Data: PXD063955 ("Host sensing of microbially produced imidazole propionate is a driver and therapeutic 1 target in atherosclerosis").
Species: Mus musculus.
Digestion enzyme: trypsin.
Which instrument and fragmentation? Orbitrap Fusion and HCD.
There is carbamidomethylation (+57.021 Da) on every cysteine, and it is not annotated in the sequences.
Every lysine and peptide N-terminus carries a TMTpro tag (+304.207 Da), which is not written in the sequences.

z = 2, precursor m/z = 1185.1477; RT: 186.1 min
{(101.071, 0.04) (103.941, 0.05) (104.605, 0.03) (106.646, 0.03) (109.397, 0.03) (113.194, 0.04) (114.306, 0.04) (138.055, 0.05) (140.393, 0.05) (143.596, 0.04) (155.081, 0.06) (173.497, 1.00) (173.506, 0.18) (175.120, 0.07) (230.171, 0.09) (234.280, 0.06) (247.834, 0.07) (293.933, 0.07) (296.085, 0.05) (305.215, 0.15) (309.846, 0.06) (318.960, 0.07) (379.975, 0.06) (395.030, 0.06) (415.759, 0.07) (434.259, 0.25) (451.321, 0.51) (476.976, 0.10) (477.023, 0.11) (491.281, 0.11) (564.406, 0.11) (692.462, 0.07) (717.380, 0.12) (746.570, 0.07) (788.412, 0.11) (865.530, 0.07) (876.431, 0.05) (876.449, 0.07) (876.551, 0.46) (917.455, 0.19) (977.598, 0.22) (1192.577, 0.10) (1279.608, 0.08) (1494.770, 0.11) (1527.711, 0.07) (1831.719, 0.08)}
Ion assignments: y1 +K = 451.32 | y2 +I = 564.41 | y3 +Q = 692.46 | y5 +PS = 876.55 | y6 +T = 977.60 | b1 +E = 434.26 | b2 +G = 491.28 | b4 +PE = 717.38 | b5 +A = 788.41 | b6 +E = 917.46 | b8 +FQ = 1192.58 | b9 +S = 1279.61 | int. GP = 155.08 | imm Q = 101.07 | cleaved tag = 305.22
Top candidate: EGPEAEFQSLTPSQIK
Probability: 0.99
PTMs: only the fixed ones | Elemental formula: C93[13C]14H171N21[15N]4O34 | Monoisotopic mass: 2368.2771 Da | Precursor mass error: +1.6 ppm | Matched intensity: 46% | Bonds covered: 12 of 15 | From protein: Uncharacterized protein C1orf198 homolog (Q8C3W1) | Protein's organism: Mus musculus | Measured neutral mass: 2368.281 Da | Residues the ladder does not order: P3-E4, F7-Q8, P12-S13